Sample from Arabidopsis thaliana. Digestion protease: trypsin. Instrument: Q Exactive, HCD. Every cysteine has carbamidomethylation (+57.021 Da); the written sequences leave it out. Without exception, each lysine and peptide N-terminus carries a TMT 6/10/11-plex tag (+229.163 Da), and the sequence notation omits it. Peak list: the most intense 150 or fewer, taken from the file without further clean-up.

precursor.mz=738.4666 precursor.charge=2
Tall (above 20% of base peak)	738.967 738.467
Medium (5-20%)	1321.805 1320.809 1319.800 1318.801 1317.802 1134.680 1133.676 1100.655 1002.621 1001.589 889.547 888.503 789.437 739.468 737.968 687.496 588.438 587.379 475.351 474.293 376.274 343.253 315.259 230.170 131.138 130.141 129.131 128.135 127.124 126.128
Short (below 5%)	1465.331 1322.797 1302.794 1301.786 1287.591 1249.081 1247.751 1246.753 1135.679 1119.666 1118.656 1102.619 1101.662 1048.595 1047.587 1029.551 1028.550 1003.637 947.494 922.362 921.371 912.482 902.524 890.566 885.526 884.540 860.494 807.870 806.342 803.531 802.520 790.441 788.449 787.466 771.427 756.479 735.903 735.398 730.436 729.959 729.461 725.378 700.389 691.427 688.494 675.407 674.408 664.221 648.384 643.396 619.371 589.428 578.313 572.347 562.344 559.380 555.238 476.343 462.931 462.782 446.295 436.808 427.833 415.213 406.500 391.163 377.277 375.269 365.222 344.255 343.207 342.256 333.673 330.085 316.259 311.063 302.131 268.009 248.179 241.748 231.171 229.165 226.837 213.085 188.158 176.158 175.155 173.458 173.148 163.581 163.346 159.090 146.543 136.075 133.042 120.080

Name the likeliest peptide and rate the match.
IMLSDVLVK (confident)

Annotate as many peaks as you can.
  126.128 reporter ion
  127.124 reporter ion
  128.135 reporter ion
  129.131 reporter ion
  130.141 reporter ion
  131.138 reporter ion
  230.170 intact tag
  231.171 intact tag+i
  315.259 a1
  316.259 a1+i
  343.253 b1
  344.255 b1+i
  376.274 y1
  377.277 y1+i
  446.295 a2
  474.293 b2
  559.380 a3
  587.379 b3
  674.408 b4
  675.407 b4+i
  687.496 y4
  688.494 y4+i
  729.461 precursor-H2O²⁺
  729.959 precursor-H2O²⁺+i
  738.467 precursor²⁺
  738.967 precursor²⁺+i
  739.468 precursor²⁺+2i
  771.427 b5-H2O
  789.437 b5
  790.441 b5+i
  802.520 y5
  803.531 y5+i
  888.503 b6
  889.547 y6
  1001.589 b7
  1100.655 b8
  1101.662 b8+i
  1133.676 y8
  1134.680 y8+i
  1135.679 y8+2i

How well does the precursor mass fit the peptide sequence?
The theoretical value, m/z 738.4672, yields a relative error of -0.8 ppm.

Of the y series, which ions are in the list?
y1, y4, y5, y6 and y8.

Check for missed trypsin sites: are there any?
The peptide contains none.